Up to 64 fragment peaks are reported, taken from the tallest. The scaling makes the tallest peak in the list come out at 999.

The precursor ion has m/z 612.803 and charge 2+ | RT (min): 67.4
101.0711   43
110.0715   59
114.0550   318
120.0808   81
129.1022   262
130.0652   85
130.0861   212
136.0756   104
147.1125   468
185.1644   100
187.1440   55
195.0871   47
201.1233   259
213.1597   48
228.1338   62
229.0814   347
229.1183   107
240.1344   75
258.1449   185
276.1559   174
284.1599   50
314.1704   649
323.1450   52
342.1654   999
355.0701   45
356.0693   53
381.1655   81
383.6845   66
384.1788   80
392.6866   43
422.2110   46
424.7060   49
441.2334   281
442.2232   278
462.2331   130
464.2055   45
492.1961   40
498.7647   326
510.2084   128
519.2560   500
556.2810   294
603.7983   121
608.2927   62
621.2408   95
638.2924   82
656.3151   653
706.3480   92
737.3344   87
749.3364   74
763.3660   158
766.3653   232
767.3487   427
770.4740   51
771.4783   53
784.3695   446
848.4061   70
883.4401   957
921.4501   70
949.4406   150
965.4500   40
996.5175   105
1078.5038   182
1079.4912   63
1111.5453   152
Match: (+42.01)-ADIVQHGWEK
P(correct): 99%
Modifications: acetylation on the N-terminus; Formula: C55H81N15O17; Bonds covered: 9 of 9; Species: Marchantia polymorpha; Precursor neutral mass: 1223.591 Da; Residues whose order the peaks leave open: none
Matched peaks: 147.1125 [y1 +K], 276.1559 [y2 +E], 462.2331 [y3 +W], 519.2560 [y4 +G], 656.3151 [y5 +H], 784.3695 [y6 +Q], 392.6866 [y6++], 883.4401 [y7 +V], 442.2232 [y7++], 996.5175 [y8 +I], 498.7647 [y8++], 1111.5453 [y9 +D], 556.2810 [y9++], 114.0550 [b1 +(+42.01)-A], 229.0814 [b2 +D], 342.1654 [b3 +I], 441.2334 [b4 +V], 706.3480 [b6 +QH], 763.3660 [b7 +G], 949.4406 [b8 +W], 1078.5038 [b9 +E], 129.1022 [y1-H2O], 130.0861 [y1-NH3], 258.1449 [y2-H2O], 638.2924 [y5-H2O], 766.3653 [y6-H2O], 767.3487 [y6-NH3], 383.6845 [y6-H2O++], 384.1788 [y6-NH3++], 314.1704 [a3], 921.4501 [a8], 603.7983 [precursor-H2O++], 185.1644 [int. IV-CO], 195.0871 [int. HG], 201.1233 [int. DI-CO], 213.1597 [int. IV], 228.1338 [int. VQ], 229.1183 [int. DI], 323.1450 [int. QHG], 381.1655 [int. HGW], 422.2110 [int. VQHG], 510.2084 [int. HGWE], 101.0711 [imm(Q)], 110.0715 [imm(H)]

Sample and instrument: Derived from Marchantia polymorpha. Recorded for this sample: run type: fraction series; material: thallus with rhizoids; pooled conditions: Tak-1, Tak-2, Mpfer-1, Mpmri-1; extract: strong cation exchange fractionation; fraction: SCX fraction 6. enzyme=trypsin. Instrument used: Q Exactive Plus. Fragmentation used: HCD.